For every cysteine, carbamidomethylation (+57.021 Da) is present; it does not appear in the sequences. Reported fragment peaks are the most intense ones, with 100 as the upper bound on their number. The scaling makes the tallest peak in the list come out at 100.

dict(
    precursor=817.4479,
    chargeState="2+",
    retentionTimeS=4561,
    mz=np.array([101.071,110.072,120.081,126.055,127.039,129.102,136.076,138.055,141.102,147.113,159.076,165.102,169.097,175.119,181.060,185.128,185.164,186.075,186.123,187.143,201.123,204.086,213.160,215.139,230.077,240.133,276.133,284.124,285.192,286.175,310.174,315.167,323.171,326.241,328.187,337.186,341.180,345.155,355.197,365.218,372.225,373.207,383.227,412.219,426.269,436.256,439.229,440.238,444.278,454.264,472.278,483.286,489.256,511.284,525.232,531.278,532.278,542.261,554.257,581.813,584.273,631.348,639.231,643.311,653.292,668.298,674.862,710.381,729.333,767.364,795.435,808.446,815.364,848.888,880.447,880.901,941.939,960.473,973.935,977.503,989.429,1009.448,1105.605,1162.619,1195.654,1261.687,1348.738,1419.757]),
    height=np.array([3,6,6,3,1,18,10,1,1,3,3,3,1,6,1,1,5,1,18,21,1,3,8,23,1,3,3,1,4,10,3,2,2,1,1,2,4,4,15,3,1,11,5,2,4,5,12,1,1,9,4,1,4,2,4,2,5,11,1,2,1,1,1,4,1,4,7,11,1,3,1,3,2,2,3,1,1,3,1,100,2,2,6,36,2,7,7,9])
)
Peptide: TLASVGKPLVNDYTR [99%]
Modified residues: none | Molecular formula: C72H120N20O23 | Calculated monoisotopic mass: 1632.8835 Da | Mass error: -1.4 ppm | Cleavages seen: 12 of 14 | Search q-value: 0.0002 | Species: Aedes aegypti
Peak annotations: 136.076 imm(Y), 159.076 int(AS), 175.119 y1, 185.128 int(LA), 185.164 int(LV-CO), 186.123 int(GK), 187.143 a2, 213.160 int(LV), 215.139 b2, 230.077 int(ND), 285.192 int(VGK), 286.175 b3, 315.167 int(ASVG), 355.197 b4-H2O, 372.225 int(SVGK), 373.207 b4, 439.229 y3, 444.278 a5, 454.264 b5-H2O, 472.278 b5, 489.256 y8^2, 511.284 b6-H2O, 554.257 y4, 581.813 y10^2, 631.348 y11^2, 668.298 y5, 674.862 y12^2, 710.381 y13^2, 767.364 y6, 808.446 precursor-H2O^2, 880.447 y7, 960.473 y8-NH3, 977.503 y8, 1105.605 y9, 1162.619 y10, 1261.687 y11, 1419.757 y13

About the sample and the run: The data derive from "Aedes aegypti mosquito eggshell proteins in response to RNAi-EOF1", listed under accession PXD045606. Sample organism: Aedes aegypti aegypti. Sample details: material: eggshell from mature ovarian follicles; extract: 6 M guanidine hydrochloride extraction, gel band; time: 4 days after blood meal. The digest was prepared with trypsin. The mass spectrometer used for acquisition was Q Exactive Plus.